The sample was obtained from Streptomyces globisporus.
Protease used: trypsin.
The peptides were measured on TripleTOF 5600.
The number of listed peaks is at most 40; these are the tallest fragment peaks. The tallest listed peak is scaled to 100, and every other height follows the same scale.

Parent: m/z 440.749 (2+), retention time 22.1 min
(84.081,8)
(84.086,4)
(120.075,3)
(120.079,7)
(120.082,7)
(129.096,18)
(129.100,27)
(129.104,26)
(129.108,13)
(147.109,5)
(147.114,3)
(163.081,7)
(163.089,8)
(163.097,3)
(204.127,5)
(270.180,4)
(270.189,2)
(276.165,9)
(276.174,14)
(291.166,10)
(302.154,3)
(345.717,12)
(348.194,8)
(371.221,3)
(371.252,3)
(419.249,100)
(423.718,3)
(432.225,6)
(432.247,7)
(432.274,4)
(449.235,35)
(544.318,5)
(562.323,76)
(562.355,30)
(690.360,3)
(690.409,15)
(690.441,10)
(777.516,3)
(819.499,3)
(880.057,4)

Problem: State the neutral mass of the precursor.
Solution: 879.483 Da, where the mass equals 2 times (m/z − 1.00728).

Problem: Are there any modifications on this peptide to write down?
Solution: Yes, this peptide has carbamylation on the N-terminus.

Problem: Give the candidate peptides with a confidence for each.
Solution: (carb)-FKITGSGK
Confidence: 0.85
Next best: none in contention

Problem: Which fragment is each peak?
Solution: 562.323 is y6, 449.235 is y5, 129.104 is y1-18, 690.409 is y7, 345.717 is y7^2+, 291.166 is y3, 163.089 is a1, 84.081 is imm K-17, 348.194 is y4, 120.082 is imm F, 544.318 is y6-18, 147.114 is y1, 302.154 is b2-17

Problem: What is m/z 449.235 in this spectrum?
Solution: The peak at m/z 449.235 is assigned to y5, which represents the last 5 residues (TGSGK), charge 1+.

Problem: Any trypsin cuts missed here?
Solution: 1 skipped, after K2.

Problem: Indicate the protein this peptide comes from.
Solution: Large ribosomal subunit protein bL35 (rpmI, A0A2U8NVB1), residues 14 to 21.

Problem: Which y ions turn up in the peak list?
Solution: y1, y3, y4, y5, y6 and y7.